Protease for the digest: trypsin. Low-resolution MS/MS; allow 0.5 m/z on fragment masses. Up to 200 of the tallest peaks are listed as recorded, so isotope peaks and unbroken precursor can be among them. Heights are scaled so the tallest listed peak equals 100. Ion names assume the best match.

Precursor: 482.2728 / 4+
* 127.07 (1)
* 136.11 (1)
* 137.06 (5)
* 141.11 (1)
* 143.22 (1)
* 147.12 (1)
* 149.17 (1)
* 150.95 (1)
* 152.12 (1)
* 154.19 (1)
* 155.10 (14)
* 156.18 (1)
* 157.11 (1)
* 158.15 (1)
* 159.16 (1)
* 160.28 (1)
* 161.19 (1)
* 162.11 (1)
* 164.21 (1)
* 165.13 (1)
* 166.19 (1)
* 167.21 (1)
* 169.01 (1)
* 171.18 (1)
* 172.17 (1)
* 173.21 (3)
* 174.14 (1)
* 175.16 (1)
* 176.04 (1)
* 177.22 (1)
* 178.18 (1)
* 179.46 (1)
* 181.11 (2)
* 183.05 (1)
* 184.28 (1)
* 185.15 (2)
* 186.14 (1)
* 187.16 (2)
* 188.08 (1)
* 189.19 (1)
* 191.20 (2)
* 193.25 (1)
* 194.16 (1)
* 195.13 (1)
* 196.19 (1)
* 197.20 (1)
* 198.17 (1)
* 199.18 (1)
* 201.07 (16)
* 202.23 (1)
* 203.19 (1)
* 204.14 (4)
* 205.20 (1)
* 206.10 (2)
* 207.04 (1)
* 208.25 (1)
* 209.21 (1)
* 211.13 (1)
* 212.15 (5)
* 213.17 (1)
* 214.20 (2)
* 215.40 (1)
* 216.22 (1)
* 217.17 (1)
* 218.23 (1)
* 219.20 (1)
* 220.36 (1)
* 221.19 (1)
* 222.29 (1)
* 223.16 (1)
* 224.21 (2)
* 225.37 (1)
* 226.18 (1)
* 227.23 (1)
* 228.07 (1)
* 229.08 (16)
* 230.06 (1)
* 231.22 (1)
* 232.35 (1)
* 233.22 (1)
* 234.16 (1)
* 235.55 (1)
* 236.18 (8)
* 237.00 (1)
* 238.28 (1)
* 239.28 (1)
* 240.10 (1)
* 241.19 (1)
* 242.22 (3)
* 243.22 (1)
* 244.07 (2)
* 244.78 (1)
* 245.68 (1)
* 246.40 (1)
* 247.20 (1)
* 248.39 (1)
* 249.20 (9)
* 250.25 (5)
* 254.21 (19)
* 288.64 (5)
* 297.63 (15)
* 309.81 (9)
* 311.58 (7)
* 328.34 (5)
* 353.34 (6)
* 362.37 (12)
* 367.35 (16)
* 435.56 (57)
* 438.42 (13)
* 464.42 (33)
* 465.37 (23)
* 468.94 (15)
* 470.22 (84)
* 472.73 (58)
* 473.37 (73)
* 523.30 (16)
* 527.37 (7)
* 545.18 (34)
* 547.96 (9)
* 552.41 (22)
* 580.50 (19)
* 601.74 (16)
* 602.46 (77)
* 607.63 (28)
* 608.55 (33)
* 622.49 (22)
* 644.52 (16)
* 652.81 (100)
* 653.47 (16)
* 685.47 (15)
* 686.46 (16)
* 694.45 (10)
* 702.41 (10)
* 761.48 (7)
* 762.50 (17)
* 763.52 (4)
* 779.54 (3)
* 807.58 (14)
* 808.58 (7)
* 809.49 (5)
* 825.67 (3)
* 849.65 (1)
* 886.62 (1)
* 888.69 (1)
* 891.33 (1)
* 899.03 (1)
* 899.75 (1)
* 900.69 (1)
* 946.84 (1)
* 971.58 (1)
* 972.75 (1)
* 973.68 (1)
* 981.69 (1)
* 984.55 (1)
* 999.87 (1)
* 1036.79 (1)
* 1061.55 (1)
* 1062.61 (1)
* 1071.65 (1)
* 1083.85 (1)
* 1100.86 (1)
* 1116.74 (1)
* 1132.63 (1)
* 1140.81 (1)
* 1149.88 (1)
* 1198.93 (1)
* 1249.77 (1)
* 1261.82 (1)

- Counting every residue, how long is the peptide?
  It has 17 residues.

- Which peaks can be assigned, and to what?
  [(155.10, "y1"), (545.18, "y9++"), (602.46, "y10++"), (652.81, "y11++"), (435.56, "y11+++"), (702.41, "y12++"), (468.94, "y12+++"), (236.18, "b2"), (523.30, "b5"), (622.49, "b6"), (362.37, "b7++"), (527.37, "b10++"), (137.06, "y1-H2O")]

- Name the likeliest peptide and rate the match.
  VK[Label:13C(6)15N(2)]EASVTNDTLNNQIK[Label:13C(6)15N(2)]K[Label:13C(6)15N(2)]
Conf.: 0.99